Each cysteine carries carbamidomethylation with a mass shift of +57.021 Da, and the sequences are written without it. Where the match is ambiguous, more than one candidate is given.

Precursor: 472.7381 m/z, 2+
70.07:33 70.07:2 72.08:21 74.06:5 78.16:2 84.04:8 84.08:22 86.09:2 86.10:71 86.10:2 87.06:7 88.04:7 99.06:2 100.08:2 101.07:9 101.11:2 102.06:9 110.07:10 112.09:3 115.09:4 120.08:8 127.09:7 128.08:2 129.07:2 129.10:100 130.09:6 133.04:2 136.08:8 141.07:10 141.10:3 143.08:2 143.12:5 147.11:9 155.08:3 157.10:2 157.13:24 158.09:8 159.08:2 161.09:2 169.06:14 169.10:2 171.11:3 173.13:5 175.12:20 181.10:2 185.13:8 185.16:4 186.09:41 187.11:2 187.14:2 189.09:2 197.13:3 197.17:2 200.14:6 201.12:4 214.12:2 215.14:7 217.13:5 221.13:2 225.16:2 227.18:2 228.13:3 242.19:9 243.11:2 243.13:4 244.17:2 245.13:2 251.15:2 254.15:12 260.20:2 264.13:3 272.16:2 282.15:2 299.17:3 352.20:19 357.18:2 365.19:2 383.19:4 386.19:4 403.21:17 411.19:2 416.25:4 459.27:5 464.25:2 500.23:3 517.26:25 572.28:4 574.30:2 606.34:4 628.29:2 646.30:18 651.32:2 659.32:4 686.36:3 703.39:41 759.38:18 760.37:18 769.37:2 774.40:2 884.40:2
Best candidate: ANLENPMR
Probability: 0.99
Formula: C38H65N13O13S; Monoisotopic mass: 943.4546 Da; Mass error: +7.5 ppm; Intensity explained: 38%; Bond coverage: 5 of 7; Protein match: Pyruvate dehydrogenase protein X component, mitochondrial (Pdhx, Q8BKZ9); Residues: 492-499; Stretches of unproven order: A1-N2, P6-M7
Matched peaks:
  175.12 y1
  403.21 y3
  517.26 y4
  646.30 y5
  759.38 y6
  186.09 b2
  299.17 b3
  386.19 y3-NH3
  500.23 y4-NH3
  628.29 y5-H2O
  169.06 b2-NH3
  282.15 b3-NH3
  411.19 b4-NH3
  158.09 a2
  357.18 int NLE
  70.07 P immonium
  84.04 E-H2O immonium
  86.10 L/I immonium
  87.06 N immonium
  102.06 E immonium
  112.09 R-NH3 immonium

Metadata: The sample derives from Mus musculus. The peptides come from proteins digested with trypsin. How were the spectra acquired? On Q Exactive, using HCD.